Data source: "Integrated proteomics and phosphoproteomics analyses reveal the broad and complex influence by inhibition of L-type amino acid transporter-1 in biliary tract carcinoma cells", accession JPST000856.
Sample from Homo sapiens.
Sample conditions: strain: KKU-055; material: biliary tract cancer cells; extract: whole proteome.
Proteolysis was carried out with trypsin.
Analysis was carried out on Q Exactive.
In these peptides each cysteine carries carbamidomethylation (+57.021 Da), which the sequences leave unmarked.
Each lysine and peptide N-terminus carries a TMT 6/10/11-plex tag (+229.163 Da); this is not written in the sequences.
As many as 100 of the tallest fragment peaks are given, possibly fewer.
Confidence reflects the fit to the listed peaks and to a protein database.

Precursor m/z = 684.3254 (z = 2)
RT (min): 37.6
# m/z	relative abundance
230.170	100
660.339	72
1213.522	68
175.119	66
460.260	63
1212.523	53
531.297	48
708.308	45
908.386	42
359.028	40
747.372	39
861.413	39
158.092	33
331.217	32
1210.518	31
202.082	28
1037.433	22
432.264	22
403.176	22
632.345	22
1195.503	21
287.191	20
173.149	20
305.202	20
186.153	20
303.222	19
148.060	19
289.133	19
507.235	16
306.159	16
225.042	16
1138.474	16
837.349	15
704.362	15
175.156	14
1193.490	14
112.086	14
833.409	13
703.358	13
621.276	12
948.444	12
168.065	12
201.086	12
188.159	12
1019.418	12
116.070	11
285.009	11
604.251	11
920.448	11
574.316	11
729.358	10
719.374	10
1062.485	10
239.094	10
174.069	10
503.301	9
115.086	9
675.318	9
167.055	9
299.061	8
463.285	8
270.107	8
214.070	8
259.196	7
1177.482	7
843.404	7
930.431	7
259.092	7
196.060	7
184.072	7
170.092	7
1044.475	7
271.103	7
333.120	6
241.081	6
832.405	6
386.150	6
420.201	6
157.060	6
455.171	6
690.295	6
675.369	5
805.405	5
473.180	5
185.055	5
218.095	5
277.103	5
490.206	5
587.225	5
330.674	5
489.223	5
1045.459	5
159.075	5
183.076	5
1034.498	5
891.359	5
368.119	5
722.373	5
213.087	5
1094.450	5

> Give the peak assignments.
175.119 y_1 +R
306.159 y_2 +M
420.201 y_3 +N
507.235 y_4 +S
621.276 y_5 +N
708.308 y_6 +S
837.349 y_7 +E
908.386 y_8 +A
1037.433 y_9 +E
331.217 b_1 +T
460.260 b_2 +E
531.297 b_3 +A
660.339 b_4 +E
747.372 b_5 +S
861.413 b_6 +N
948.444 b_7 +S
1062.485 b_8 +N
158.092 y_1-NH3
289.133 y_2-NH3
403.176 y_3-NH3
489.223 y_4-H2O
490.206 y_4-NH3
604.251 y_5-NH3
690.295 y_6-H2O
891.359 y_8-NH3
1019.418 y_9-H2O
729.358 b_5-H2O
843.404 b_6-H2O
930.431 b_7-H2O
1044.475 b_8-H2O
1045.459 b_8-NH3
303.222 a_1
432.264 a_2
503.301 a_3
632.345 a_4
719.374 a_5
920.448 a_7
1034.498 a_8
675.318 parent-H2O²⁺
183.076 internal EA-H2O
184.072 internal SN-H2O
201.086 internal EA
202.082 internal SN
333.120 internal SNM
112.086 immonium R-NH3
230.170 cleaved tag

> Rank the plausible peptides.
* TEAESNSNMR - 99%

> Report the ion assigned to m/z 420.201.
The peak at m/z 420.201 is y_3: the last 3 residues (NMR), charge 1+.